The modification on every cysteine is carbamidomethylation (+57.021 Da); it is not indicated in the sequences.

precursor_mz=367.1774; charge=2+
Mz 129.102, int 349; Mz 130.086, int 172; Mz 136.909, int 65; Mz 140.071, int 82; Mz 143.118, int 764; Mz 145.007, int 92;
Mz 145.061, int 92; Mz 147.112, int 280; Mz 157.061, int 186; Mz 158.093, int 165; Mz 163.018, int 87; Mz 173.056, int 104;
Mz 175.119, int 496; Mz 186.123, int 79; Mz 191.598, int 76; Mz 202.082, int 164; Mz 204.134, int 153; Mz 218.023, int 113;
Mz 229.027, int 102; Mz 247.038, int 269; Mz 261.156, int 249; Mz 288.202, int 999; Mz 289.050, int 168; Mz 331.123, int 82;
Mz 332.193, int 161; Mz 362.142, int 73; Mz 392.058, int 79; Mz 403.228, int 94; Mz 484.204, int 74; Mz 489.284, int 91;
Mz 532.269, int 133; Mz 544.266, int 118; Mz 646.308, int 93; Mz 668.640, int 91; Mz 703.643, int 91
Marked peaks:
147.11  y1
532.27  y5
646.31  y6
202.08  b2
129.10  y1-H2O
130.09  y1-NH3
ID: SNVNGDK (0.85)
Formula: C28H48N10O13; Intensity explained: 18%; Protein: Methyltransferase (CAALFM_C402260CA, Q5AMT3); Residues: 108-114; Neutral mass: 732.340 Da

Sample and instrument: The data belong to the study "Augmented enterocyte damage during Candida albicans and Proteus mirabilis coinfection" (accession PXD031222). Species in the dataset: Candida albicans and Proteus mirabilis HI4320. Experimental condition: strain: HI4320; medium: KBM cell culture medium; treatment: none (unconditioned medium); time: 5 h. Digestion protease: trypsin. These spectra were measured on Q Exactive HF.